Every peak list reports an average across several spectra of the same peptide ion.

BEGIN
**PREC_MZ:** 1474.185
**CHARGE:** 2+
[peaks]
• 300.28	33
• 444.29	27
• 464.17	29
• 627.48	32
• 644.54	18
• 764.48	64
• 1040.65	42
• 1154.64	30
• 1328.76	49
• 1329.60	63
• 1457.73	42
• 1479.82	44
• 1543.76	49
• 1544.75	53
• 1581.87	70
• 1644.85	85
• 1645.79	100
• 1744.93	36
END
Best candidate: VAEELIFGDTEVTSGASSDFQQATAM[Oxidation]AR [0.90]
Modifications: oxidation on M26; Molecular formula: C124H195N33O48S; Order not fixed by the main ion series: V1-E3, E4-V12, S14-A16, D19-Q21, Q22-T24, A25-R28
What each peak is:
  1645.79 y16+i
  1644.85 y16
  764.48 y7
  1544.75 y15+i
  1328.76 y12
  1543.76 y15
  300.28 b3
  627.48 a6
  1154.64 y10
  464.17 y4

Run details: The analysed material came from Zea mays. MS2 fragmentation method: HCD. Fragment masses are of low resolution, good to about 0.5 m/z.